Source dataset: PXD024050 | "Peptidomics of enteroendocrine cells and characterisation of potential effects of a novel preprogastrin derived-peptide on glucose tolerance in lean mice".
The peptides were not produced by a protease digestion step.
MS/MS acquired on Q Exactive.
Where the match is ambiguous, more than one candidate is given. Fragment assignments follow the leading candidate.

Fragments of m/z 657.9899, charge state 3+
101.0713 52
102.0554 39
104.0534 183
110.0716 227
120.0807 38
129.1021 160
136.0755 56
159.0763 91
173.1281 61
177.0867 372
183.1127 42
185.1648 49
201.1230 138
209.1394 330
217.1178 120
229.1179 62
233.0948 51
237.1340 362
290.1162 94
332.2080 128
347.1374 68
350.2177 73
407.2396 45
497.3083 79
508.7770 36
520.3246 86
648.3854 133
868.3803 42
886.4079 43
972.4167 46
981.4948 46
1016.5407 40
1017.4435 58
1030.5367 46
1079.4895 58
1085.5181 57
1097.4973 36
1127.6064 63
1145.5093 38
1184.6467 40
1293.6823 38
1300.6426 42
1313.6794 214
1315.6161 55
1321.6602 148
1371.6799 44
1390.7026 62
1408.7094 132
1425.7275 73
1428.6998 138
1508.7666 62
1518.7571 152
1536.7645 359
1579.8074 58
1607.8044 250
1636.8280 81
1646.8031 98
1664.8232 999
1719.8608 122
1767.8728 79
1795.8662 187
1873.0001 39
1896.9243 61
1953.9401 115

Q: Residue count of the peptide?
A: 20 amino acid residues.

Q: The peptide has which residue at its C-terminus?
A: Glycine (G)

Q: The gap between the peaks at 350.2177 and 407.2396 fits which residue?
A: The observed gap, 57.0219, agrees with the residue mass of glycine (G), 57.0215.

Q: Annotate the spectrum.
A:
- imm. Q, 101.07
- imm. M, 104.05
- imm. H, 110.07
- y2-H2O, 159.08
- y2, 177.09
- a2, 209.14
- internal MT, 233.09
- b2, 237.13
- y3-H2O, 290.12
- b3-H2O, 332.21
- y4-H2O, 347.14
- b3, 350.22
- b4, 407.24
- b5, 520.32
- b6, 648.39
- b14-H2O, 1390.70
- b14, 1408.71
- a15, 1508.77
- b15-H2O, 1518.76
- b15, 1536.76
- a16, 1579.81
- b16, 1607.80
- a17, 1636.83
- b17-H2O, 1646.80
- b17, 1664.82
- a18, 1767.87
- b18, 1795.87
- b19, 1896.92

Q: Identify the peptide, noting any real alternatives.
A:
1. HVIGLQMGSNRGASQAGMTG	99%

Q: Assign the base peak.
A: The signal at m/z 1664.8232 corresponds to b17, namely the first 17 residues (HVIGLQMGSNRGASQAG), charge 1+.